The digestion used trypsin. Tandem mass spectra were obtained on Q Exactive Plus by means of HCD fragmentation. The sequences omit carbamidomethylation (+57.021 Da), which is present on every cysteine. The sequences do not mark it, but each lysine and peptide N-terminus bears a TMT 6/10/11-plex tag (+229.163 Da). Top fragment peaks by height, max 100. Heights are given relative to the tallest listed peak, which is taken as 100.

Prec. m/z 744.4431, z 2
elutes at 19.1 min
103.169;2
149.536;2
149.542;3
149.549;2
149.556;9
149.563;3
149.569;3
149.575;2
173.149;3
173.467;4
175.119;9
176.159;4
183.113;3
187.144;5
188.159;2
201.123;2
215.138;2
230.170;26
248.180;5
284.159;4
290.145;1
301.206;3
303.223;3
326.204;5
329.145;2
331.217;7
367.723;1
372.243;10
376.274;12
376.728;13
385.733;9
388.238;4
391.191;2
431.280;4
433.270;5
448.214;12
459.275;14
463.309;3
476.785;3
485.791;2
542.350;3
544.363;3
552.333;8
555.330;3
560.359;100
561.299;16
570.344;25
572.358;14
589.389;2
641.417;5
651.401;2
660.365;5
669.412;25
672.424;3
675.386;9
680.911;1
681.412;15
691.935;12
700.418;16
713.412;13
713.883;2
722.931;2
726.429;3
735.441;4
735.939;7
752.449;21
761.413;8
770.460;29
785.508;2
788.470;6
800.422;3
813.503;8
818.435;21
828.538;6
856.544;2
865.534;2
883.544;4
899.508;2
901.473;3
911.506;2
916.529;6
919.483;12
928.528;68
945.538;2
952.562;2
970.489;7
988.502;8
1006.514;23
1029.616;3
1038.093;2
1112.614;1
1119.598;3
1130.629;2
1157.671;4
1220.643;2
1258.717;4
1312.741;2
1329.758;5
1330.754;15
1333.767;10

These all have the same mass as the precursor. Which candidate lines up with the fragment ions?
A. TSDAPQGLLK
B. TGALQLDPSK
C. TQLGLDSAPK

B, i.e. TGALQLDPSK. For the b and y ions, the match counts are 4 for A, 16 for B and 9 for C.

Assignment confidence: 99%
Fragment ions: {"560.359": "y3", "928.528": "b7", "770.460": "y5-H2O", "230.170": "tag ion", "700.418": "b5", "459.275": "b3", "572.358": "b4", "376.274": "y1", "675.386": "y4", "385.733": "y5-H2O^2", "813.503": "b6", "331.217": "b1", "735.939": "parent-H2O^2 13C", "788.470": "y5", "916.529": "y6", "735.441": "parent-H2O^2", "388.238": "b2", "431.280": "a3", "1157.671": "y9", "672.424": "a5", "544.363": "a4", "303.223": "a1", "542.350": "y3-H2O", "463.309": "y2", "1029.616": "y7", "899.508": "y6-NH3", "785.508": "a6", "911.506": "b7-NH3", "1112.614": "b9"}